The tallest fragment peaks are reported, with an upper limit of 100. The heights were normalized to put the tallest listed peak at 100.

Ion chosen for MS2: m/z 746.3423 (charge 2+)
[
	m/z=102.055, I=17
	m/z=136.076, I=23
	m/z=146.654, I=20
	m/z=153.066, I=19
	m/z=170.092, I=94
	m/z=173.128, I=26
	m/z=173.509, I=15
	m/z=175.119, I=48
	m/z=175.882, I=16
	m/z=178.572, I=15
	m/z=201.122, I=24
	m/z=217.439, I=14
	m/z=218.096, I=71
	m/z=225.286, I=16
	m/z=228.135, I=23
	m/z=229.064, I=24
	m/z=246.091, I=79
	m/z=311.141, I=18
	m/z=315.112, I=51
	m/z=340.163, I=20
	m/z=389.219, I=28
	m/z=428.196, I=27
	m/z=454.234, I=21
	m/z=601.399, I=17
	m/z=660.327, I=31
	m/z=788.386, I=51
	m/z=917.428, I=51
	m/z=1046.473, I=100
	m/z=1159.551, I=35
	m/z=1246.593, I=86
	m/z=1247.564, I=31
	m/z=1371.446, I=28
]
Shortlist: {"NMSIEEQAAEVDR": "99%"}
PTMs: none; Formula: C59H98N18O25S; Calculated monoisotopic mass: 1490.6671 Da; Precursor mass error: +2.0 ppm; Matched intensity: 66%; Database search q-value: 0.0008; Neutral mass: 1490.670 Da; Residues whose order the peaks leave open: N1-M2, A8-E10, V11-D12
Fragment matches:
- 102.055: imm. E
- 173.128: int(SI-CO)
- 175.119: y1
- 201.122: int(SI)
- 218.096: a2
- 229.064: b2-NH3
- 246.091: b2
- 315.112: b3-H2O
- 389.219: y3
- 428.196: b4-H2O
- 660.327: y6
- 788.386: y7
- 917.428: y8
- 1046.473: y9
- 1159.551: y10
- 1246.593: y11

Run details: Proteins were proteolysed with trypsin. Tandem mass spectra were obtained on Q Exactive HF by means of HCD fragmentation.